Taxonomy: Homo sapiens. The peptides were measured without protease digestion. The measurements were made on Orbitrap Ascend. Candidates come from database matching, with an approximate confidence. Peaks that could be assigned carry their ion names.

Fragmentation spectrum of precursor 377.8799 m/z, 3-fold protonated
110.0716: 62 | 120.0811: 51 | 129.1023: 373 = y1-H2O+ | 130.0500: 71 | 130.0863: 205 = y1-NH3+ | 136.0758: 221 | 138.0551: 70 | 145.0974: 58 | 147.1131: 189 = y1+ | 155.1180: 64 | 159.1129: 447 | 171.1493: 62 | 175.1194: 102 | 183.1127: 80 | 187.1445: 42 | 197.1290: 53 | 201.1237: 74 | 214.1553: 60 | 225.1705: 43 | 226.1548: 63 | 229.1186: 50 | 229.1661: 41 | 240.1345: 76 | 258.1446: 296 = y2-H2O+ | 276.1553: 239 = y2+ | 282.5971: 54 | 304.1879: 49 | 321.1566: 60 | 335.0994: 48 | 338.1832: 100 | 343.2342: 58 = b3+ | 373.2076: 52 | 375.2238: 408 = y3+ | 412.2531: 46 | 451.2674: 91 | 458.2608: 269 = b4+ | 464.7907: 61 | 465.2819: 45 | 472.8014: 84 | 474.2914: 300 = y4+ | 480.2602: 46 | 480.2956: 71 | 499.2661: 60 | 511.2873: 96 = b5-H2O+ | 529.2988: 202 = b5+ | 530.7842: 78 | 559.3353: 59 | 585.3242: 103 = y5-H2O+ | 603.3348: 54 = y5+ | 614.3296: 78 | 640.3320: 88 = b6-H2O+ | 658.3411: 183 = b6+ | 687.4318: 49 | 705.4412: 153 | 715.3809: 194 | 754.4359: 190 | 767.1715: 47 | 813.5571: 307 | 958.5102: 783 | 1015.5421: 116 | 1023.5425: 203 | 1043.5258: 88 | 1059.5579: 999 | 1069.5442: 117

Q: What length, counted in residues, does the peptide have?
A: The peptide is 10 residues long.

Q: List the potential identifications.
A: KTLDAEVVEK
Certainty: 99%
Alternatives: none found

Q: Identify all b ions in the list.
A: b3, b4, b5 and b6.

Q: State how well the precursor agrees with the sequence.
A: The theoretical value, m/z 377.8800, yields a relative error of -0.4 ppm.